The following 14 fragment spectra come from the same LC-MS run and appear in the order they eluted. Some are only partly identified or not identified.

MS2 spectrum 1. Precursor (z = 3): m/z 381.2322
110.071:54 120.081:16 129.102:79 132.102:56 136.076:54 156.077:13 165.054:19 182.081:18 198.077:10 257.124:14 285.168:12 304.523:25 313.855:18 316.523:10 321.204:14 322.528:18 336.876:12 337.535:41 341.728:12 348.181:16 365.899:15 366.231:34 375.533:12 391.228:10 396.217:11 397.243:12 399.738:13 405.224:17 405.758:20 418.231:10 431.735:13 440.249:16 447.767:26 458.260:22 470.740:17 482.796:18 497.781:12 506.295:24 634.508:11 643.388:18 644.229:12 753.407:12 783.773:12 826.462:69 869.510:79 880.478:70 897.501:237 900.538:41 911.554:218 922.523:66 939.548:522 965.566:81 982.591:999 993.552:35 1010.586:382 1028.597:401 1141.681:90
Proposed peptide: IQRKRQEAL
ID confidence: 95%
Also possible: -
Modified residues: none
Mass error: +1.8 ppm
Share of listed intensity explained: 69%
Peak assignments:
110.071 54 ?
120.081 16 ?
129.102 79 ?
132.102 56 y1
136.076 54 ?
156.077 13 ?
165.054 19 ?
182.081 18 ?
198.077 10 ?
257.124 14 ?
285.168 12 ?
304.523 25 ?
313.855 18 ?
316.523 10 ?
321.204 14 ?
322.528 18 ?
336.876 12 ?
337.535 41 ?
341.728 12 b5^2+
348.181 16 ?
365.899 15 ?
366.231 34 ?
375.533 12 ?
391.228 10 ?
396.217 11 ?
397.243 12 b6-17^2+
399.738 13 ?
405.224 17 ?
405.758 20 b6^2+
418.231 10 ?
431.735 13 ?
440.249 16 ?
447.767 26 ?
458.260 22 ?
470.740 17 ?
482.796 18 ?
497.781 12 ?
506.295 24 ?
634.508 11 ?
643.388 18 ?
644.229 12 ?
753.407 12 ?
783.773 12 ?
826.462 69 ?
869.510 79 ?
880.478 70 ?
897.501 237 ?
900.538 41 y7
911.554 218 a7
922.523 66 b7-17
939.548 522 b7
965.566 81 ?
982.591 999 a8
993.552 35 b8-17
1010.586 382 b8
1028.597 401 y8
1141.681 90 precursor

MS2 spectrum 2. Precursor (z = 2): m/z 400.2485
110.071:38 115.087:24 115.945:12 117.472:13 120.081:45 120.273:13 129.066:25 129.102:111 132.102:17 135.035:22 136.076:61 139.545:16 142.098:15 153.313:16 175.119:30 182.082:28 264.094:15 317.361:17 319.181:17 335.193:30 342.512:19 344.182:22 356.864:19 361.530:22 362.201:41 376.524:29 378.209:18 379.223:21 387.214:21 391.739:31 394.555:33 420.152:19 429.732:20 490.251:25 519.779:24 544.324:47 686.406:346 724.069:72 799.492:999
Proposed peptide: unidentified

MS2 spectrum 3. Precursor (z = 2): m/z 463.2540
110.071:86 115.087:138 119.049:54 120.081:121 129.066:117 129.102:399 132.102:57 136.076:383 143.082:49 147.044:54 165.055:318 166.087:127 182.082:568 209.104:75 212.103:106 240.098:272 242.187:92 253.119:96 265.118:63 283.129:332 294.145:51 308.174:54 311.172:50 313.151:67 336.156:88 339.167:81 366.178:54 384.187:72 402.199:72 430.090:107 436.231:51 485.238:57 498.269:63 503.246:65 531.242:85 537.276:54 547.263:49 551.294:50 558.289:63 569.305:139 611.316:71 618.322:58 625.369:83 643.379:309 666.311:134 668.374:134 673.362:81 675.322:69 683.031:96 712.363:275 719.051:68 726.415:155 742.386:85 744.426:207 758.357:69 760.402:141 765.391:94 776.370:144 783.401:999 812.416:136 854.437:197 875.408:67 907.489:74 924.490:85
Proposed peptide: LKAGTTATY
ID confidence: 75%
Also possible: LKGSGVTTY (confidence 10%); none of these (confidence 15%)
Peak assignments under the best match:
110.071 86 ?
115.087 138 ?
119.049 54 ?
120.081 121 ?
129.066 117 ?
129.102 399 ?
132.102 57 ?
136.076 383 immonium Y
143.082 49 ?
147.044 54 ?
165.055 318 ?
166.087 127 ?
182.082 568 y1
209.104 75 ?
212.103 106 ?
240.098 272 ?
242.187 92 b2
253.119 96 ?
265.118 63 y2-18
283.129 332 y2
294.145 51 ?
308.174 54 ?
311.172 50 ?
313.151 67 ?
336.156 88 y3-18
339.167 81 ?
366.178 54 ?
384.187 72 ?
402.199 72 ?
430.090 107 ?
436.231 51 ?
485.238 57 ?
498.269 63 ?
503.246 65 ?
531.242 85 ?
537.276 54 ?
547.263 49 ?
551.294 50 ?
558.289 63 ?
569.305 139 ?
611.316 71 ?
618.322 58 ?
625.369 83 b7-18
643.379 309 b7
666.311 134 y7-18
668.374 134 ?
673.362 81 ?
675.322 69 ?
683.031 96 ?
712.363 275 ?
719.051 68 ?
726.415 155 b8-18
742.386 85 ?
744.426 207 b8
758.357 69 ?
760.402 141 ?
765.391 94 ?
776.370 144 ?
783.401 999 ?
812.416 136 y8
854.437 197 ?
875.408 67 ?
907.489 74 ?
924.490 85 ?
Another precursor seems to contribute: AAATRTTSF/2 at m/z 463.24, with 143.082 is b2, 166.087 is y1, 253.119 is y2, 611.316 is y5, 673.362 is b7, 712.363 is y6, 760.402 is b8, 783.401 is y7, 854.437 is y8

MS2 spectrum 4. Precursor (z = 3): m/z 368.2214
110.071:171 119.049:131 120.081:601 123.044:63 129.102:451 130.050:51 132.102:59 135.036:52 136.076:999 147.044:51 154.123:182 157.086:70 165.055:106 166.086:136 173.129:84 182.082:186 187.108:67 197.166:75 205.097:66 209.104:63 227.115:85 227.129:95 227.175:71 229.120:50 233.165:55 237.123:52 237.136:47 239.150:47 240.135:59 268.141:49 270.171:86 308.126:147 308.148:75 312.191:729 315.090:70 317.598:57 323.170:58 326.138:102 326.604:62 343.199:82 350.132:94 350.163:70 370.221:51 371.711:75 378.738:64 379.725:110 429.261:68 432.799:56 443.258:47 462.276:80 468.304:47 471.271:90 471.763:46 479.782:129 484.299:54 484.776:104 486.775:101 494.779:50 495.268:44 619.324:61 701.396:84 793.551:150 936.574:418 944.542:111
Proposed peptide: unidentified

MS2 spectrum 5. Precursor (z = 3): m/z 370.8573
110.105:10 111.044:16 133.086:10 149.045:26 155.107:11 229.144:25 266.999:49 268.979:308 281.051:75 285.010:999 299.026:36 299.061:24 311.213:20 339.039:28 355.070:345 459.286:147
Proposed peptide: unidentified

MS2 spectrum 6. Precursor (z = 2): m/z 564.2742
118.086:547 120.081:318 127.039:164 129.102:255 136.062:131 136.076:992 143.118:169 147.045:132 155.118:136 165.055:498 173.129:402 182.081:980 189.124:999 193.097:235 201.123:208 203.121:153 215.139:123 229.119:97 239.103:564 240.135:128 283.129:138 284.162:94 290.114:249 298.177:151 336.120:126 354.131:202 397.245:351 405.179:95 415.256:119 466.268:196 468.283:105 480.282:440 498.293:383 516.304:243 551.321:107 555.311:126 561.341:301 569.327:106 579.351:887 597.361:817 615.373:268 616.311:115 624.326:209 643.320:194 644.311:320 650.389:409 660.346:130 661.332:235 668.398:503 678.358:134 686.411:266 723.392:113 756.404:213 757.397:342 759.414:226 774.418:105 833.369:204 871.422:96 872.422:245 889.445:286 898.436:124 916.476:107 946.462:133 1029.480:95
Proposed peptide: QKGEFAIDGY
ID confidence: 90%
Also possible: -
Modified residues: none
Mass error: +3.9 ppm
Share of listed intensity explained: 31%
Peak assignments:
118.086 547 ?
120.081 318 immonium F
127.039 164 ?
129.102 255 ?
136.062 131 ?
136.076 992 immonium Y
143.118 169 ?
147.045 132 ?
155.118 136 ?
165.055 498 ?
173.129 402 ?
182.081 980 y1
189.124 999 ?
193.097 235 ?
201.123 208 ?
203.121 153 ?
215.139 123 ?
229.119 97 ?
239.103 564 y2
240.135 128 b2-17
283.129 138 ?
284.162 94 ?
290.114 249 ?
298.177 151 ?
336.120 126 y3-18
354.131 202 y3
397.245 351 ?
405.179 95 int GEFA
415.256 119 ?
466.268 196 ?
468.283 105 ?
480.282 440 ?
498.293 383 ?
516.304 243 ?
551.321 107 ?
555.311 126 ?
561.341 301 ?
569.327 106 ?
579.351 887 ?
597.361 817 ?
615.373 268 ?
616.311 115 ?
624.326 209 ?
643.320 194 b6-18
644.311 320 b6-17
650.389 409 ?
660.346 130 ?
661.332 235 b6
668.398 503 ?
678.358 134 ?
686.411 266 ?
723.392 113 ?
756.404 213 b7-18
757.397 342 b7-17
759.414 226 ?
774.418 105 b7
833.369 204 ?
871.422 96 ?
872.422 245 b8-17
889.445 286 b8
898.436 124 ?
916.476 107 ?
946.462 133 b9
1029.480 95 ?

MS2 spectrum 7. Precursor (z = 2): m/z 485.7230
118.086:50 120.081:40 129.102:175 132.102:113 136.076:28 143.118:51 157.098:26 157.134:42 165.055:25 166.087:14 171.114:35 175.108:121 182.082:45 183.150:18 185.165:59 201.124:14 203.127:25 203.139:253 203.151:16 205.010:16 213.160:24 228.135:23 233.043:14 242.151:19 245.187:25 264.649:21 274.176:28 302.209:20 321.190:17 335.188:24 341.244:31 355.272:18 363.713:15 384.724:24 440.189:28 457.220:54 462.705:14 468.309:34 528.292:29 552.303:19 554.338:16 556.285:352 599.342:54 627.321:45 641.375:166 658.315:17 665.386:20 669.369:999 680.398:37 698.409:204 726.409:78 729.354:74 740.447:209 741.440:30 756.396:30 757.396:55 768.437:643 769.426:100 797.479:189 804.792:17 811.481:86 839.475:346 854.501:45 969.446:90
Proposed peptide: no reliable match
A peptide near this m/z would explain some peaks: KILEDVVGV/2 at m/z 486.29, with 118.086 is y1, 175.108 is y2, 274.176 is y3, 355.272 is b3, 599.342 is b5, 698.409 is b6, 797.479 is b7, 854.501 is b8

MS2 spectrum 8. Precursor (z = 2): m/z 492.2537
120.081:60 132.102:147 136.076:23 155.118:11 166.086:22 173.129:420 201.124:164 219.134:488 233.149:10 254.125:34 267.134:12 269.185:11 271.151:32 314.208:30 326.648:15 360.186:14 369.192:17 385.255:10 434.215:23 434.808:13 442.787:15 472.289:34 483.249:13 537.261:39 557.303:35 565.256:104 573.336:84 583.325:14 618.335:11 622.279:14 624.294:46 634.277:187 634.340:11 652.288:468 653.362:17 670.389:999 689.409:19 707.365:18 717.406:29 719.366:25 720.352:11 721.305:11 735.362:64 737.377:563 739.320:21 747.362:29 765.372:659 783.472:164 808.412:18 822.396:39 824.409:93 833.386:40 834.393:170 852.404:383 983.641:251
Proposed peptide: NRYMSISL
ID confidence: 95%
Also possible: -
Modified residues: none
Mass error: +2.3 ppm
Share of listed intensity explained: 59%
Peak assignments:
120.081 60 ?
132.102 147 y1
136.076 23 immonium Y
155.118 11 ?
166.086 22 ?
173.129 420 ?
201.124 164 y2-18
219.134 488 y2
233.149 10 ?
254.125 34 b2-17
267.134 12 ?
269.185 11 ?
271.151 32 b2
314.208 30 y3-18
326.648 15 b5^2+
360.186 14 ?
369.192 17 ?
385.255 10 ?
434.215 23 b3
434.808 13 ?
442.787 15 ?
472.289 34 ?
483.249 13 precursor-18^2+
537.261 39 a4
557.303 35 ?
565.256 104 b4
573.336 84 ?
583.325 14 ?
618.335 11 ?
622.279 14 ?
624.294 46 a5
634.277 187 b5-18
634.340 11 ?
652.288 468 b5
653.362 17 ?
670.389 999 ?
689.409 19 ?
707.365 18 ?
717.406 29 ?
719.366 25 ?
720.352 11 ?
721.305 11 ?
735.362 64 ?
737.377 563 a6
739.320 21 ?
747.362 29 b6-18
765.372 659 b6
783.472 164 ?
808.412 18 ?
822.396 39 ?
824.409 93 a7
833.386 40 ?
834.393 170 b7-18
852.404 383 b7
983.641 251 ?

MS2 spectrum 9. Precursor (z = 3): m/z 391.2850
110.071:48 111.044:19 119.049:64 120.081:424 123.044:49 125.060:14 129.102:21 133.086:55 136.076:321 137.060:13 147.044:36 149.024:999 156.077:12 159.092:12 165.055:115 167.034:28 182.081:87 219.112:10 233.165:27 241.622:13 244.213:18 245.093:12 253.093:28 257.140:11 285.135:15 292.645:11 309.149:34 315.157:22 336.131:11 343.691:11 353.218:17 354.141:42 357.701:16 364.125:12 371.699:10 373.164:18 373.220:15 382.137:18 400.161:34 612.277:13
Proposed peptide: not identified

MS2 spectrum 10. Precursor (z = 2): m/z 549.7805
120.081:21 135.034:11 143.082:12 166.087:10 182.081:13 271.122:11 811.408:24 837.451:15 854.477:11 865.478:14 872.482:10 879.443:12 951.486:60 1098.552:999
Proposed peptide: no confident match

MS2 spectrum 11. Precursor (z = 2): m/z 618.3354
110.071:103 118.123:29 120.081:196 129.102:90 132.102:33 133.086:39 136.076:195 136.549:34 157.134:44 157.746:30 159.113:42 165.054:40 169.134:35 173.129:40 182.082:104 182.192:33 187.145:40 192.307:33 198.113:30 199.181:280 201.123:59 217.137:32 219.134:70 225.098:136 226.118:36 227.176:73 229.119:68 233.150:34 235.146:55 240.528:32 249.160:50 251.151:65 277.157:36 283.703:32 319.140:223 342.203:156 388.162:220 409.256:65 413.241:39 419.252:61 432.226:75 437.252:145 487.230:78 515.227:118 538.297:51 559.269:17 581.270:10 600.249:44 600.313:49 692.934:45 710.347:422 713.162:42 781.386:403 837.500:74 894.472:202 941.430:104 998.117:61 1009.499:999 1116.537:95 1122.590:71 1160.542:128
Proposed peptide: IIDLAGDTVRY
ID confidence: 99%
Also possible: -
Modified residues: none
Mass error: +0.4 ppm
Share of listed intensity explained: 53%
Peak assignments:
110.071 103 ?
118.123 29 ?
120.081 196 ?
129.102 90 ?
132.102 33 ?
133.086 39 ?
136.076 195 immonium Y
136.549 34 ?
157.134 44 ?
157.746 30 ?
159.113 42 ?
165.054 40 ?
169.134 35 ?
173.129 40 int TV-28
182.082 104 y1
182.192 33 ?
187.145 40 ?
192.307 33 ?
198.113 30 ?
199.181 280 a2
201.123 59 int TV
217.137 32 ?
219.134 70 ?
225.098 136 ?
226.118 36 ?
227.176 73 b2
229.119 68 int ID
233.150 34 ?
235.146 55 ?
240.528 32 ?
249.160 50 ?
251.151 65 ?
277.157 36 ?
283.703 32 ?
319.140 223 ?
342.203 156 b3
388.162 220 ?
409.256 65 ?
413.241 39 int IDLA
419.252 61 ?
432.226 75 ?
437.252 145 y3
487.230 78 ?
515.227 118 ?
538.297 51 y4
559.269 17 ?
581.270 10 ?
600.249 44 ?
600.313 49 ?
692.934 45 ?
710.347 422 y6
713.162 42 ?
781.386 403 y7
837.500 74 ?
894.472 202 y8
941.430 104 ?
998.117 61 ?
1009.499 999 y9
1116.537 95 ?
1122.590 71 y10
1160.542 128 ?

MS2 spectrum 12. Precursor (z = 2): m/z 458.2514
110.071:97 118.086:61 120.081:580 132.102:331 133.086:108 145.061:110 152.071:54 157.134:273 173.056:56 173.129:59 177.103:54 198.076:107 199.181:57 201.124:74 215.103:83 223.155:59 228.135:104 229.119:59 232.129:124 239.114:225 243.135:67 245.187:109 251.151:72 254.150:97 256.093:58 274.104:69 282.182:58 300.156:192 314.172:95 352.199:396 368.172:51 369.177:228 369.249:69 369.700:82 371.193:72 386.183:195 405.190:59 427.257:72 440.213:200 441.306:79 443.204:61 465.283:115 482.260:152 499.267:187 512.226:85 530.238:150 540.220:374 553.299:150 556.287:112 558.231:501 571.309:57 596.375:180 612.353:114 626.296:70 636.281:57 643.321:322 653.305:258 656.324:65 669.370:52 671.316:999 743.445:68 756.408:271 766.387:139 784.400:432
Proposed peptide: DGFTHILL
ID confidence: 85%
Also possible: none of these (confidence 15%)
Modified residues: none
Mass error: +2.3 ppm
Share of listed intensity explained: 64%
Peak assignments:
110.071 97 immonium H
118.086 61 ?
120.081 580 immonium F
132.102 331 y1
133.086 108 ?
145.061 110 a2
152.071 54 ?
157.134 273 ?
173.056 56 b2
173.129 59 ?
177.103 54 ?
198.076 107 ?
199.181 57 ?
201.124 74 ?
215.103 83 ?
223.155 59 int HI-28
228.135 104 ?
229.119 59 ?
232.129 124 ?
239.114 225 int TH
243.135 67 ?
245.187 109 y2
251.151 72 int HI
254.150 97 ?
256.093 58 ?
274.104 69 ?
282.182 58 ?
300.156 192 ?
314.172 95 ?
352.199 396 int THI
368.172 51 int FTH-18
369.177 228 ?
369.249 69 ?
369.700 82 ?
371.193 72 ?
386.183 195 int FTH
405.190 59 ?
427.257 72 ?
440.213 200 ?
441.306 79 ?
443.204 61 int GFTH
465.283 115 int THIL
482.260 152 ?
499.267 187 int FTHI
512.226 85 ?
530.238 150 a5
540.220 374 b5-18
553.299 150 ?
556.287 112 ?
558.231 501 b5
571.309 57 ?
596.375 180 y5
612.353 114 ?
626.296 70 ?
636.281 57 ?
643.321 322 a6
653.305 258 b6-18
656.324 65 ?
669.370 52 ?
671.316 999 b6
743.445 68 y6
756.408 271 a7
766.387 139 b7-18
784.400 432 b7

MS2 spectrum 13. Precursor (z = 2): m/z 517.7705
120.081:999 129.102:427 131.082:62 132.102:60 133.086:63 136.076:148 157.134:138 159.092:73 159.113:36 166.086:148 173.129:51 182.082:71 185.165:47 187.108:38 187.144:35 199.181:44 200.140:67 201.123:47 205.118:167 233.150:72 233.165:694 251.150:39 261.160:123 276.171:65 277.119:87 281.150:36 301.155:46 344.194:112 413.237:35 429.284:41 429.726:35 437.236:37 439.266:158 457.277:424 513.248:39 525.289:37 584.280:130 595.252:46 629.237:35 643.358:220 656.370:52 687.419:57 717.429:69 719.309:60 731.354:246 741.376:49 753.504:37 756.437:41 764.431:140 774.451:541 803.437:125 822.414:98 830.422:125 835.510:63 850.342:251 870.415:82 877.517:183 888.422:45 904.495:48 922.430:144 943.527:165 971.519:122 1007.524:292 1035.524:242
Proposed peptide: HLFDAFVSV
ID confidence: 80%
Also possible: none of these (confidence 20%)
Peak assignments:
120.081 999 immonium F
129.102 427 ?
131.082 62 ?
132.102 60 ?
133.086 63 ?
136.076 148 ?
157.134 138 ?
159.092 73 ?
159.113 36 ?
166.086 148 ?
173.129 51 ?
182.082 71 ?
185.165 47 ?
187.108 38 y2-18
187.144 35 ?
199.181 44 ?
200.140 67 ?
201.123 47 ?
205.118 167 y2
233.150 72 ?
233.165 694 ?
251.150 39 b2
261.160 123 ?
276.171 65 ?
277.119 87 ?
281.150 36 ?
301.155 46 ?
344.194 112 ?
413.237 35 ?
429.284 41 ?
429.726 35 ?
437.236 37 ?
439.266 158 ?
457.277 424 ?
513.248 39 b4
525.289 37 ?
584.280 130 b5
595.252 46 ?
629.237 35 ?
643.358 220 ?
656.370 52 ?
687.419 57 ?
717.429 69 ?
719.309 60 ?
731.354 246 b6
741.376 49 ?
753.504 37 ?
756.437 41 ?
764.431 140 ?
774.451 541 ?
803.437 125 ?
822.414 98 ?
830.422 125 b7
835.510 63 ?
850.342 251 ?
870.415 82 ?
877.517 183 ?
888.422 45 ?
904.495 48 ?
922.430 144 ?
943.527 165 ?
971.519 122 ?
1007.524 292 ?
1035.524 242 ?

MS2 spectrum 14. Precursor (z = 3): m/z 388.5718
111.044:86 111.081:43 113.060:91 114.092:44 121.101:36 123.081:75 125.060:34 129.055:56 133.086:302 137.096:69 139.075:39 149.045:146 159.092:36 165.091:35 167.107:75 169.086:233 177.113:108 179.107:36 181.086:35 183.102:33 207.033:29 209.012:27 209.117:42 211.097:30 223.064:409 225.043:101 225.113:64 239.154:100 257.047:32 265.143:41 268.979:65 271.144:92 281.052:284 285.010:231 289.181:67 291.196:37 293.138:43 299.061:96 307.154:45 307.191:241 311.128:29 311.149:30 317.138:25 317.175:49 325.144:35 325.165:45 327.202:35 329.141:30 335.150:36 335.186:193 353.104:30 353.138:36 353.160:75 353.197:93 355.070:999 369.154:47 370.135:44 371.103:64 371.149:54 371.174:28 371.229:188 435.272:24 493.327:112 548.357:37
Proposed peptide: no confident match

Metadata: The sample under study is from Homo sapiens. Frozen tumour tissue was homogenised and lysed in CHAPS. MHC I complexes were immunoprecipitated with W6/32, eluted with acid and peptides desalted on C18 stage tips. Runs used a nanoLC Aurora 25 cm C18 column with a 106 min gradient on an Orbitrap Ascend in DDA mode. Recorded for this sample: material: primary tumor tissue (colon); clinical group: colorectal adenocarcinoma; extract: HLA class I peptides (W6/32 immunoprecipitation). Note that the peptides were measured with no protease digestion. Instrument | Orbitrap Ascend.